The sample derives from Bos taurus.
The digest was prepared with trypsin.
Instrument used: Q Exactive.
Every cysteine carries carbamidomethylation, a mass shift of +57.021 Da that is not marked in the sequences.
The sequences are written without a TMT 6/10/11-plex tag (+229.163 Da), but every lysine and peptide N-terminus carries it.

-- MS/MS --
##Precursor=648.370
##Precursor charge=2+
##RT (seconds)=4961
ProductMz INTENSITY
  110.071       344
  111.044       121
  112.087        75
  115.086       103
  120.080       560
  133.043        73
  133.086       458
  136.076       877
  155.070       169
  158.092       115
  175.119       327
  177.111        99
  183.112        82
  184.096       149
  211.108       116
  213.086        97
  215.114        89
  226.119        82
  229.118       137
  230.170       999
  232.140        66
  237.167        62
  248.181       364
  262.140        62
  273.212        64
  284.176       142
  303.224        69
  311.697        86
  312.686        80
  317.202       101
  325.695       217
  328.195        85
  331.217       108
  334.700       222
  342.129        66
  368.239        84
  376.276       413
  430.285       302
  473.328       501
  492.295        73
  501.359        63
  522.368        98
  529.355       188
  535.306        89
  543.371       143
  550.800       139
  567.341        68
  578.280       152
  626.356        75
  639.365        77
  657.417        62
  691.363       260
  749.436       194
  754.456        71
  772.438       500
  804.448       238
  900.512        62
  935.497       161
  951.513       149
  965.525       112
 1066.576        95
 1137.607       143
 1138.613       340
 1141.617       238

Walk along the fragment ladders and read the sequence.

The neutral mass of the precursor (m/z 648.370, 2+) is 1294.725 Da.

The y-ion series, read from the C-terminus, with a start of 19.018 (water plus a proton):
y1 175.119: +156.101 = R
y2 232.140: +57.021 = G
y4 492.295: +260.155 = tentatively F + L/I, order unknown
y ion 965.525: +473.230 = residues not identified by this step
Final y -> MH+: 330.21 = T with the terminal +229.16

Beginning at a proton (1.007), read the b ions from the N-terminus:
b1 331.217: +330.210 = T with the terminal +229.16
b3 578.280: +247.063 = tentatively C(+57.02) + S, order unknown
b4 691.363: +113.083 = L/I
b5 804.448: +113.085 = L/I
b6 951.513: +147.065 = F
Delta (MH+ - H2O - last b): 326.21 = residues not identified by this step

Joining the ladders at b 951.513 and y 232.140: 113.09 = L/I

That gives T{247.063}LLFLGR; these steps do not settle the rest. Each L may be isoleucine.

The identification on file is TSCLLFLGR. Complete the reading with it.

Gap 247.063 -> SC(+57.02) (247.063)
The whole peptide comes to 1294.727 Da, against 1294.725 measured.

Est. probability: 99%
Annotated peaks:
m/z 112.087: Imm-R-NH3
m/z 120.080: Imm-F
m/z 133.043: Imm-C(cam)
m/z 158.092: y1-NH3
m/z 175.119: y1
m/z 215.114: y2-NH3
m/z 230.170: cleaved tag
m/z 232.140: y2
m/z 303.224: a1
m/z 328.195: y3-NH3
m/z 331.217: b1
m/z 492.295: y4
m/z 578.280: b3
m/z 639.365: precursor-H2O²⁺
m/z 691.363: b4
m/z 804.448: b5
m/z 951.513: b6
m/z 965.525: y8